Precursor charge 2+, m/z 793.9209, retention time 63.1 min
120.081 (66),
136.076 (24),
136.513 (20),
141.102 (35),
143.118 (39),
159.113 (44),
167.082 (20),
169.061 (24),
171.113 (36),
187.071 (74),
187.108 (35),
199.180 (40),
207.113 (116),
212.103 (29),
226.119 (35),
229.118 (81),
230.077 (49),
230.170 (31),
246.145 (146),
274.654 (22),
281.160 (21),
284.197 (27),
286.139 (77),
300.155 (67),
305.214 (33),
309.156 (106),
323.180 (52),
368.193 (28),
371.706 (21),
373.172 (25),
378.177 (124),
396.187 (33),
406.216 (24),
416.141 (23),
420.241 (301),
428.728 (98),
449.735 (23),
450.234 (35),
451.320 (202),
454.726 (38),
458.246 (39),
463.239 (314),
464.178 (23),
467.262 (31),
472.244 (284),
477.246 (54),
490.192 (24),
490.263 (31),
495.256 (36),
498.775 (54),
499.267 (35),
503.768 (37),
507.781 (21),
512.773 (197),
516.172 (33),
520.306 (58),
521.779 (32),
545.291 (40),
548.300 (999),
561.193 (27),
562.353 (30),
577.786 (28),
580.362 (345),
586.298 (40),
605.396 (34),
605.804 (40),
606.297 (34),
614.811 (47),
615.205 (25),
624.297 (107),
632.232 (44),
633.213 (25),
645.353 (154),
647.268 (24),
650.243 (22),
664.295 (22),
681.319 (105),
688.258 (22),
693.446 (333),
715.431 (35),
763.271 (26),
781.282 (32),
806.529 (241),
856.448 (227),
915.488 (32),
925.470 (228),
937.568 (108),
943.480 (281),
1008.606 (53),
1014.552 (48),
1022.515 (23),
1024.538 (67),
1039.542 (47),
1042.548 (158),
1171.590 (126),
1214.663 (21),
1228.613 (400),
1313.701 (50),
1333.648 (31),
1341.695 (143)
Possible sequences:
- (+304.21)-DQPPNSVEGLLN | very high, 99%
Chemical formula: C62[13C]7H112N16[15N]2O24
Monoisotopic mass: 1585.8272 Da
Error: +0.0 ppm
Explained intensity: 52%
Cleavages seen: 9 of 11
Protein's organism: Mus musculus
Neutral mass: 1585.827 Da
Stretches of unproven order: P4-N5, L11-N12
Assignments: 143.118 [GL-CO internal], 159.113 [SV-CO internal], 169.061 [EG-H2O internal], 171.113 [GL internal], 187.071 [EG internal], 187.108 [SV internal], 212.103 [PN internal], 226.119 [QP internal], 229.118 [y(2)-NH3], 246.145 [y(2)], 284.197 [GLL internal], 286.139 [VEG internal], 300.155 [EGL internal], 305.214 [intact tag], 309.156 [PPN internal], 373.172 [SVEG internal], 396.187 [PPNS internal], 420.241 [b(1)], 495.256 [PPNSV internal], 520.306 [a(2)], 545.291 [y(5)], 548.300 [b(2)], 624.297 [PPNSVE internal], 645.353 [b(3)], 856.448 [b(5)], 915.488 [a(6)], 925.470 [b(6)-H2O], 943.480 [b(6)], 1014.552 [a(7)], 1022.515 [y(10)-NH3], 1024.538 [b(7)-H2O], 1039.542 [y(10)], 1042.548 [b(7)], 1171.590 [b(8)], 1228.613 [b(9)], 1313.701 [a(10)], 1341.695 [b(10)]

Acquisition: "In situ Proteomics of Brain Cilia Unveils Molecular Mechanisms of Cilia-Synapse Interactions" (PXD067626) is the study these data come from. Origin (species): Mus musculus. Sample conditions: extract: streptavidin-enriched biotinylated proteins; fraction: fraction 3. Digestion of the proteins employed trypsin. The peptide ions were fragmented by HCD.